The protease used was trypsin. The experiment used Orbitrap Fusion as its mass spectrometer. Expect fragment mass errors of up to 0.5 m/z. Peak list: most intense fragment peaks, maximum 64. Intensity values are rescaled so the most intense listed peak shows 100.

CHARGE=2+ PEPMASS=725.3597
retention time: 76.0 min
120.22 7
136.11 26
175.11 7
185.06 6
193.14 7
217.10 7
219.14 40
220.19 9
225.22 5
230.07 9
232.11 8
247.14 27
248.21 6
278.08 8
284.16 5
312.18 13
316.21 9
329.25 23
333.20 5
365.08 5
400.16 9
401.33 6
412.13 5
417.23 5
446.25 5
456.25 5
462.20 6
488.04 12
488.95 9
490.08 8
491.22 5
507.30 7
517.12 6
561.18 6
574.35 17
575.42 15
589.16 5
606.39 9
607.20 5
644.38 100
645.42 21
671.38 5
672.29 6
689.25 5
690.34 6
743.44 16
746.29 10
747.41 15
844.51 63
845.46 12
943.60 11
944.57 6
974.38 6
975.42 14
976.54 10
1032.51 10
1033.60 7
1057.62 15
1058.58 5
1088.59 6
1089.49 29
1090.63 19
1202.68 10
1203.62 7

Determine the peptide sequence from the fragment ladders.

At charge 2+, a precursor m/z of 725.3597 gives a neutral mass of 1448.705 Da.

y series (read from the C-terminus; start 19.018, water plus a proton):
y1 175.11: +156.09 = R
y2 232.11: +57.00 = G
y3 329.25: +97.14 = P
y4 400.16: +70.91 = A
y6 644.38: +244.22 = a gap, perhaps D + E, or F + P, or L/I + M, or M(+15.99) + P
y7 743.44: +99.06 = V
y8 844.51: +101.07 = T
y9 943.60: +99.09 = V
y10 1057.62: +114.02 = N
Gap from the last y ion to MH+: 392.09 = a gap (residues unknown)

The b-ion series, read from the N-terminus, with a start of 1.007 (one proton):
b(n) 230.07: +229.06 = a gap, perhaps D + N, or K/Q + T
b(n) 507.30: +277.23 = a gap, perhaps N + Y
b(n) 606.39: +99.09 = V

Given the precursor mass, the b ion at 230.07 and the y ion at 1057.62 break bonds that are 163.03 apart: Y

These steps get as far as [229.06 Da]YNVTV[244.22 Da]APGR, leaving the gaps open.

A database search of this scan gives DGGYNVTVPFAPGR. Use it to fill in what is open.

- DGG: calculated 229.070, observed 229.06
- PF: calculated 244.121, observed 244.22
The whole peptide comes to 1448.705 Da, against 1448.705 measured.

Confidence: high
Peaks accounted for:
ion	m/z
imm. F	120.22
imm. Y	136.11
y1	175.11
b3	230.07
y2	232.11
y3-NH3	312.18
y3	329.25
y4	400.16
b5	507.30
b6-NH3	589.16
b6	606.39
y6	644.38
y6 13C	645.42
b7-H2O	689.25
b7-NH3	690.34
y7	743.44
y8	844.51
y8 13C	845.46
y9	943.60
y9 13C	944.57
b10-H2O	1032.51
y10	1057.62
y10 13C	1058.58
y11-H2O	1202.68